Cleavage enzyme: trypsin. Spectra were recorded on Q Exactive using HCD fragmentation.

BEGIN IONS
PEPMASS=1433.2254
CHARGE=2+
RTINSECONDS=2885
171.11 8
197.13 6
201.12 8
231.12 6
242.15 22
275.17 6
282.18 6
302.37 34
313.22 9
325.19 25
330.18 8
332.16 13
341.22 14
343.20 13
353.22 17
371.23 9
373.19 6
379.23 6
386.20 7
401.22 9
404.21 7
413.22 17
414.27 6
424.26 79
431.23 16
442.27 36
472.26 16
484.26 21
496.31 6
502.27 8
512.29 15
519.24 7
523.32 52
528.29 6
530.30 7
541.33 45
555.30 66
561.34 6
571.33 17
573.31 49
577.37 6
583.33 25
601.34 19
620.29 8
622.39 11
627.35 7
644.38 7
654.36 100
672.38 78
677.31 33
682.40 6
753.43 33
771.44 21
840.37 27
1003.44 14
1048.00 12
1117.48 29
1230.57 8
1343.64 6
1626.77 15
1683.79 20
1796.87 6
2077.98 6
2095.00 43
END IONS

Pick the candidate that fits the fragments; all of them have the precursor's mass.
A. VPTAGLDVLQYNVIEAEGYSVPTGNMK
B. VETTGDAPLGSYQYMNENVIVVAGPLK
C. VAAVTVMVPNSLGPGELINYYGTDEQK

It is C, VAAVTVMVPNSLGPGELINYYGTDEQK. The number of matched b and y ions is 1 for A, 1 for B and 22 for C.

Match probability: 99%
Fragment annotation:
- b2, 171.11
- VP internal, 197.13
- VT internal, 201.12
- VM internal, 231.12
- b3, 242.15
- y2, 275.17
- a4, 313.22
- LGPG internal, 325.19
- VMV internal, 330.18
- TVM internal, 332.16
- b4, 341.22
- AAVT internal, 343.20
- AVTV internal, 371.23
- y3-H2O, 386.20
- y3, 404.21
- a5, 414.27
- b5-H2O, 424.26
- VTVM internal, 431.23
- b5, 442.27
- y4, 519.24
- b6-H2O, 523.32
- b6, 541.33
- y5, 620.29
- a7, 644.38
- b7-H2O, 654.36
- b7, 672.38
- y6, 677.31
- b8-H2O, 753.43
- b8, 771.44
- y7, 840.37
- y8, 1003.44
- y19²⁺, 1048.00
- y9, 1117.48
- y10, 1230.57
- y11, 1343.64
- y14, 1626.77
- y15, 1683.79
- y16, 1796.87
- y19-NH3, 2077.98
- y19, 2095.00